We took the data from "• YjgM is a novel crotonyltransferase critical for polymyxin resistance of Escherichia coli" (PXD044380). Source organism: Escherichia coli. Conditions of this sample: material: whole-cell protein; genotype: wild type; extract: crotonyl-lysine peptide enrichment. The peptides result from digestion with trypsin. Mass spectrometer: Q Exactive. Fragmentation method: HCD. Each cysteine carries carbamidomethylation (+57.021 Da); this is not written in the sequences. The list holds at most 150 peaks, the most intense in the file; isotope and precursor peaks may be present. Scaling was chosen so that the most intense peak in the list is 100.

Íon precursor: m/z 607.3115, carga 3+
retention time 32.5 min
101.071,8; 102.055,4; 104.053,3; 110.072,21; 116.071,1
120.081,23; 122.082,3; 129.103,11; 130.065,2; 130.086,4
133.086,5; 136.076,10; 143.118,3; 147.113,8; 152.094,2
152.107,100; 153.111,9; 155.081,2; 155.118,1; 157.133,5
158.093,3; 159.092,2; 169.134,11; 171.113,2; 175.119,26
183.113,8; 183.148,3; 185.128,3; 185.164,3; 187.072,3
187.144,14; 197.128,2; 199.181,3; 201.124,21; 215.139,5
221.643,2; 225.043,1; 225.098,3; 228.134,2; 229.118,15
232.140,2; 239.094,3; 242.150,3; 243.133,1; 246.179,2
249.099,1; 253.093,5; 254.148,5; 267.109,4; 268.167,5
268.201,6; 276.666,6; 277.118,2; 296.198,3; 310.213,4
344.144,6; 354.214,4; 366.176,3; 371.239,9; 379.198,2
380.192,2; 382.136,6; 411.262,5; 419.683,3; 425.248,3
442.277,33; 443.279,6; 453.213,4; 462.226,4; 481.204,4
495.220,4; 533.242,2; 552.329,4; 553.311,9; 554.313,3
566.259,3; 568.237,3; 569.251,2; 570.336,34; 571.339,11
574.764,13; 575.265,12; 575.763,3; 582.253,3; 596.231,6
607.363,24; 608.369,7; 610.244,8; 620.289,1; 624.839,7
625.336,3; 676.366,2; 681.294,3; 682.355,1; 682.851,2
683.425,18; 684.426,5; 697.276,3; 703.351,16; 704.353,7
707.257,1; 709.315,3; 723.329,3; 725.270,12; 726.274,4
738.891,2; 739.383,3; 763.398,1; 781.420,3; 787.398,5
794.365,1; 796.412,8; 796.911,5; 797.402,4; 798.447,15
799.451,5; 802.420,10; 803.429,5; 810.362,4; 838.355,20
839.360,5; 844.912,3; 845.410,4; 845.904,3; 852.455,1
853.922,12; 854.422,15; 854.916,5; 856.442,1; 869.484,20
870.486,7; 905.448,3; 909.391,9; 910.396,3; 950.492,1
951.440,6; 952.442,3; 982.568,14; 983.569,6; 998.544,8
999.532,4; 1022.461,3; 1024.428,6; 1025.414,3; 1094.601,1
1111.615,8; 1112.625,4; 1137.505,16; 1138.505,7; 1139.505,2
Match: IDDIDHEIADLQAK(cr)R (near certain)
Modified residues: crotonylation on K14; Theoretical neutral mass: 1818.9112 Da; Mass error: +0.8 ppm; Backbone bonds with an ion: 14 of 14; Taxon: Escherichia coli; Observed mass: 1818.913 Da; Order not fixed by the main ion series: none
Fragment assignments:
m/z 101.071: imm Q
m/z 102.055: imm E
m/z 110.072: imm H
m/z 157.133: int IA-CO
m/z 158.093: y1-NH3+
m/z 175.119: y1+
m/z 185.128: int IA
m/z 187.072: int AD
m/z 201.124: a2+
m/z 215.139: int EI-CO
m/z 221.643: y3++
m/z 225.098: int DH-CO
m/z 229.118: b2+
m/z 242.150: int LQ
m/z 243.133: int EI
m/z 249.099: int HE-H2O
m/z 253.093: int DH
m/z 267.109: int HE
m/z 268.167: int AK(cr)
m/z 344.144: b3+
m/z 354.214: y2-NH3+
m/z 366.176: int IDH
m/z 371.239: y2+
m/z 380.192: int HEI
m/z 382.136: int DHE
m/z 419.683: b7++
m/z 425.248: y3-NH3+
m/z 442.277: y3+
m/z 443.279: y3+ 13C
m/z 481.204: int DIDH
m/z 495.220: int IDHE
m/z 552.329: y4-H2O+
m/z 553.311: y4-NH3+
m/z 554.313: y4-NH3+ 13C
m/z 569.251: b10++
m/z 570.336: y4+
m/z 571.339: y4+ 13C
m/z 624.839: y10++
m/z 625.336: y10++ 13C
m/z 682.355: y11++
m/z 683.425: y5+
m/z 684.426: y5+ 13C
m/z 709.315: b6+
m/z 738.891: y12++
m/z 781.420: y6-NH3+
m/z 787.398: y13-H2O++
m/z 796.412: y13++
m/z 796.911: y13++ 13C
m/z 798.447: y6+
m/z 799.451: y6+ 13C
m/z 810.362: a7+
m/z 838.355: b7+
m/z 839.360: b7+ 13C
m/z 844.912: y14-H2O++
m/z 845.410: y14-NH3++
m/z 845.904: y14-NH3++ 13C
m/z 852.455: y7-NH3+
m/z 853.922: y14++
m/z 854.422: y14++ 13C
m/z 854.916: y14++ 13C2
m/z 869.484: y7+
m/z 870.486: y7+ 13C
m/z 951.440: b8+
m/z 952.442: b8+ 13C
m/z 982.568: y8+
m/z 983.569: y8+ 13C
m/z 1111.615: y9+
m/z 1112.625: y9+ 13C
m/z 1137.505: b10+
m/z 1138.505: b10+ 13C
m/z 1139.505: b10+ 13C2